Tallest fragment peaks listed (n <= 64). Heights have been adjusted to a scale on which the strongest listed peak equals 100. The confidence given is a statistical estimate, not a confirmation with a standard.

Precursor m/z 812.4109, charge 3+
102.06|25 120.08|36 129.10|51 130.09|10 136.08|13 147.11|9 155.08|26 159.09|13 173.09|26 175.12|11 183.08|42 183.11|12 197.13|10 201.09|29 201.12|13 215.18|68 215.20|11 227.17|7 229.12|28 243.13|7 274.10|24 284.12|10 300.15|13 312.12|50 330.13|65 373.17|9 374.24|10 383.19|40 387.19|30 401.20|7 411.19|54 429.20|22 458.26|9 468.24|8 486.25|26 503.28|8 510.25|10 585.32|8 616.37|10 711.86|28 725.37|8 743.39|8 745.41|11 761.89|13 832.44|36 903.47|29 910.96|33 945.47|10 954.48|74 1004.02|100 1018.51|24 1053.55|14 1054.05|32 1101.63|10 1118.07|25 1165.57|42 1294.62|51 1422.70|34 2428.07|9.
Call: EAEVVSGEIVKEFDASELENLK
Confidence in the match: 0.99
Runners-up: none in contention
Precursor mass error: -0.3 ppm | Share of listed intensity explained: 80% | Cleavages seen: 16 of 21 | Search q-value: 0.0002 | Precursor neutral mass: 2434.211 Da | Order not fixed by the main ion series: E1-A2, G7-V10, N20-L21
Fragment annotation: 147.11 -> y1, 374.24 -> y3, 503.28 -> y4, 616.37 -> y5, 745.41 -> y6, 832.44 -> y7, 903.47 -> y8, 1018.51 -> y9, 1165.57 -> y10, 1294.62 -> y11, 1422.70 -> y12, 711.86 -> y12++, 910.96 -> y16++, 954.48 -> y17++, 1004.02 -> y18++, 1053.55 -> y19++, 1118.07 -> y20++, 201.09 -> b2, 330.13 -> b3, 429.20 -> b4, 129.10 -> y1-H2O, 130.09 -> y1-NH3, 486.25 -> y4-NH3, 945.47 -> y17-H2O++, 183.08 -> b2-H2O, 312.12 -> b3-H2O, 411.19 -> b4-H2O, 510.25 -> b5-H2O, 102.06 -> a1, 173.09 -> a2, 401.20 -> a4, 201.12 -> int. EV-CO, 229.12 -> int. EV, 243.13 -> int. EI, 274.10 -> int. SGE, 300.15 -> int. AEV, 373.17 -> int. VSGE, 387.19 -> int. SGEI, 120.08 -> imm. F, 1054.05 -> y19++ isotope

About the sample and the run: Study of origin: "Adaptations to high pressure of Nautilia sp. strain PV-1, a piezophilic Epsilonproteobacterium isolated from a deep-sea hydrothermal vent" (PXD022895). The material is from Nautilia sp. PV-1. Recorded for this sample: strain: PV-1; material: cells; genome: NZ_CP026530. Proteolysis was carried out with trypsin. Spectrometer: Q Exactive HF.